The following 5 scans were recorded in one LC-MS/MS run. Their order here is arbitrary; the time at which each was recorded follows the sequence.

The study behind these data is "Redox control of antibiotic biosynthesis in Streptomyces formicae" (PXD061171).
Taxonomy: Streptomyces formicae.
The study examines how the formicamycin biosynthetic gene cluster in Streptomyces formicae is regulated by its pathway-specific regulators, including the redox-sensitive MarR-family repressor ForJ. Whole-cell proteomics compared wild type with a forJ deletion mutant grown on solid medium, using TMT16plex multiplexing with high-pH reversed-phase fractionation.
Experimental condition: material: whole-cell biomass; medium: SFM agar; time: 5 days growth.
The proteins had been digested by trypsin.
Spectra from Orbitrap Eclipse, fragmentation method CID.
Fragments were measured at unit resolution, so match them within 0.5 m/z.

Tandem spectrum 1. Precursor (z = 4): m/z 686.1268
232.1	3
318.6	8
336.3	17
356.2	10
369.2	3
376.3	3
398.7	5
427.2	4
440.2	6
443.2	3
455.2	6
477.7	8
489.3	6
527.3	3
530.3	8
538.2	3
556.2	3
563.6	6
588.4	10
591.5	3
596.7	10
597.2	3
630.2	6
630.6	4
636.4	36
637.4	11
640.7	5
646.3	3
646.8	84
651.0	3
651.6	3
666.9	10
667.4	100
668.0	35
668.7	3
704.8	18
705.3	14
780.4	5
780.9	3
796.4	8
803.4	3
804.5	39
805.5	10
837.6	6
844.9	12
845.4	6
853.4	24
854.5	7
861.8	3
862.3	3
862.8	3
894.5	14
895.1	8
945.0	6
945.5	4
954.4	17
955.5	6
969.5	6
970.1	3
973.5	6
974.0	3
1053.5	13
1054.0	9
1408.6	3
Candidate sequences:
#1 [TMTpro]-AIVTDPK[TMTpro]PEEVTGC[Carbamidomethyl]PVAHGR (0.99)
Interpreted peaks: 667.4 b7 2+, 646.8 y15 3+, 804.5 b5, 636.4 y6, 853.4 y8, 704.8 y13 2+, 954.4 y9, 894.5 b11 2+, 844.9 b10 2+, 637.4 y6 isotope, 588.4 b3, 805.5 b5 isotope, 1054.0 b14 2+, 477.7 y9 2+, 796.4 y7, 854.5 y8 isotope, 489.3 b2, 440.2 y4, 973.5 b13 2+, 955.5 y9 isotope, 969.5 y15 2+, 945.0 b12 2+, 427.2 y8 2+, 369.2 y3, 527.3 y10 2+, 376.3 b1, 232.1 y2, 1408.6 y13
tR = 57.2 min

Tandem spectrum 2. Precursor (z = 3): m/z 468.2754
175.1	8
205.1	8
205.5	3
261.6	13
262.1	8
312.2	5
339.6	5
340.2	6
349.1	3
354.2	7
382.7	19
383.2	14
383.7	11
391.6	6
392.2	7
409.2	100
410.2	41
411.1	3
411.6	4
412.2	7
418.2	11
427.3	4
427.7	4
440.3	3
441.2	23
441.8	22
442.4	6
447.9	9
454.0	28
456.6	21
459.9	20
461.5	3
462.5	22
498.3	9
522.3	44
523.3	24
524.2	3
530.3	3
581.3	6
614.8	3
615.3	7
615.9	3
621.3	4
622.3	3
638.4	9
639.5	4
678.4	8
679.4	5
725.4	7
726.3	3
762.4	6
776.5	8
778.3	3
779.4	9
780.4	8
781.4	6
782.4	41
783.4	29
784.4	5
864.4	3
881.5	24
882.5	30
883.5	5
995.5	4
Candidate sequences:
#1 [TMTpro]-LYGSGVLPHR (0.99)
Interpreted peaks: 409.2 y3, 522.3 y4, 782.4 b5, 881.5 b6, 441.2 b6 2+, 462.5 precursor-H2O 3+, 261.6 y4 2+, 418.2 b1, 638.4 b3, 498.3 b7 2+, 678.4 y6, 205.1 y3 2+, 175.1 y1, 725.4 b4, 581.3 b2, 312.2 y2, 339.6 y6 2+, 639.5 b3 isotope, 621.3 y5, 614.8 b9 2+, 726.3 b4 isotope
tR = 60.1 min

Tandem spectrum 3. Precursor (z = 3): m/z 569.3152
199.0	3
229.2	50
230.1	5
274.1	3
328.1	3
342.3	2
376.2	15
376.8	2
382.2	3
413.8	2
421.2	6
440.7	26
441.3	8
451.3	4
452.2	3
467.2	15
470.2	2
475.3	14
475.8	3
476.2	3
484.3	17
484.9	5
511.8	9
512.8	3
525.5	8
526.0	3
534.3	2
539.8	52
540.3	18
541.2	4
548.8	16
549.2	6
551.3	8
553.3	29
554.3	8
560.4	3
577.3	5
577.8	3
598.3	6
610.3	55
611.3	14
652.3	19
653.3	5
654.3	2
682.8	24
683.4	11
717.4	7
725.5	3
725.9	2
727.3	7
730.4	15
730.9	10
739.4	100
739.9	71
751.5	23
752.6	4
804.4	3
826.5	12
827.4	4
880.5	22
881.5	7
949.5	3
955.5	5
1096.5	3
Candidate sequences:
#1 [TMTpro]-FTVVESEGPGGLPL (0.99)
Interpreted peaks: 739.4 y8 or b12 2+, 610.3 y7, 539.8 b7-H2O 2+, 229.2 y2, 553.3 y6 or b2, 440.7 b5 2+, 682.8 b11 2+, 751.5 b4, 880.5 b5, 652.3 b3, 484.3 b6 2+, 548.8 b7 2+, 376.2 b4 2+, 730.4 b12-H2O 2+, 611.3 y7 isotope, 826.5 y9, 881.5 b5 isotope, 653.3 b3 isotope, 955.5 y10, 827.4 y9 isotope, 752.6 b4 isotope, 949.5 b6-H2O, 1096.5 b7, 342.3 y3
tR = 96.5 min

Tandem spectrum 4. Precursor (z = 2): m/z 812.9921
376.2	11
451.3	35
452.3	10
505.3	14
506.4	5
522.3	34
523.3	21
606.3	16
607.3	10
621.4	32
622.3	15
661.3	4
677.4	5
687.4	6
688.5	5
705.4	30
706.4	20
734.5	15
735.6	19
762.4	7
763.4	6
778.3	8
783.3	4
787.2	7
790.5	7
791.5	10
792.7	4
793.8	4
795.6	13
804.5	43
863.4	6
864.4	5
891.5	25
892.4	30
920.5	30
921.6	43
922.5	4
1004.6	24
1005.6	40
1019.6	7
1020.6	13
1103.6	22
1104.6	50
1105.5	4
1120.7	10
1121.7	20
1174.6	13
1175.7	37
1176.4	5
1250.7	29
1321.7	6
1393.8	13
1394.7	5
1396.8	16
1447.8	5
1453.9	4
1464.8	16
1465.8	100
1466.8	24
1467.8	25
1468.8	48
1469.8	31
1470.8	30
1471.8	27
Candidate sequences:
#1 [TMTpro]-AETVGEIVAK[TMTpro] (0.99)
Interpreted peaks: 451.3 y1, 522.3 y2, 621.4 y3, 920.5 y6, 705.4 b4, 891.5 b6, 1004.6 b7, 1103.6 b8, 606.3 b3, 734.5 y4, 622.3 y3 isotope, 505.3 b2, 1174.6 b9, 376.2 b1, 452.3 y1 isotope, 1120.7 y8, 762.4 b5, 1019.6 y7, 687.4 b4-H2O, 506.4 b2 isotope, 677.4 a4
tR = 68.5 min

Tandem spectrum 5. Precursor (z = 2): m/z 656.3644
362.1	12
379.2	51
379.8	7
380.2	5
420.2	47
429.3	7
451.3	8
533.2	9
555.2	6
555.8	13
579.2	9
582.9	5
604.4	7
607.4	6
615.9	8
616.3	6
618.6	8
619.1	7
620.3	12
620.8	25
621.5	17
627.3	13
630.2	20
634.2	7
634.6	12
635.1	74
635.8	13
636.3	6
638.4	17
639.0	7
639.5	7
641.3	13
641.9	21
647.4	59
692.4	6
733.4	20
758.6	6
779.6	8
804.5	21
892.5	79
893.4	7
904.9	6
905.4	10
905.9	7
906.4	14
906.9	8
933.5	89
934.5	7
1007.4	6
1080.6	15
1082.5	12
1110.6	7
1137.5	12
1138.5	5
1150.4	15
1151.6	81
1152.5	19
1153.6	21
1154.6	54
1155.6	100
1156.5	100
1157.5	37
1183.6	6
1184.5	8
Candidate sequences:
#1 [TMTpro]-DLSLAEFGR (0.99)
Interpreted peaks: 933.5 b6, 892.5 y8, 647.4 precursor-H2O 2+, 379.2 y3, 420.2 b1, 804.5 b5, 733.4 b4, 1080.6 b7, 362.1 y3-NH3, 620.3 b3, 1137.5 b8, 579.2 y5, 533.2 b2, 934.5 b6 isotope, 893.4 y8 isotope, 692.4 y6, 1138.5 b8 isotope
tR = 75.3 min